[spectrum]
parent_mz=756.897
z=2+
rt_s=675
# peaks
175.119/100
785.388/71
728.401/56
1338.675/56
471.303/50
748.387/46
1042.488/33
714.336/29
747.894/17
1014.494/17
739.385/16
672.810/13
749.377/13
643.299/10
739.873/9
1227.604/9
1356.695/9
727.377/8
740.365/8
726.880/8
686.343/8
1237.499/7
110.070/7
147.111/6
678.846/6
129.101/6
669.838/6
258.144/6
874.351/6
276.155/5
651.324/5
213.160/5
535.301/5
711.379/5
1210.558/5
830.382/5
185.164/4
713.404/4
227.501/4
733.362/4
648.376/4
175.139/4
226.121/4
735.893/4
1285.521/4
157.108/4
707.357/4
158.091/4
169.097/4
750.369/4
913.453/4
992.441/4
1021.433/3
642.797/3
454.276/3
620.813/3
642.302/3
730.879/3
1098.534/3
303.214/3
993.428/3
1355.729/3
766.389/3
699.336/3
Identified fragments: imm(H) at 110.070 | y1-H2O+ at 157.108 | y1-NH3+ at 158.091 | int. PA at 169.097 | y1+ at 175.119 | a2+ at 185.164 | b2+ at 213.160 | y2+ at 303.214 | y4-NH3+ at 454.276 | y4+ at 471.303 | b5+ at 535.301 | y11-NH3++ at 642.302 | b6+ at 648.376 | b12++ at 669.838 | y12++ at 707.357 | y6-NH3+ at 711.379 | y6+ at 728.401 | precursor-H2O++ at 747.894 | precursor-NH3++ at 748.387 | b7+ at 785.388 | b8+ at 913.453 | a9+ at 1014.494 | b9+ at 1042.488 | y9-NH3+ at 1098.534 | b12+ at 1338.675
Interpretation: VLGQHLDQEPAKR + a sodium ion in place of a proton (+21.982 Da) (site open)
Match confidence: highly likely
Species: Bos taurus
Neutral mass: 1511.779 Da

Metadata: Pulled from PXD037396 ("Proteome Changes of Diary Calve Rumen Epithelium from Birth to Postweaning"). Sample from Bos taurus. The sample: strain: Holstein; material: rumen epithelium. Cleavage enzyme: trypsin. Note that the data were acquired on Q Exactive HF with HCD fragmentation.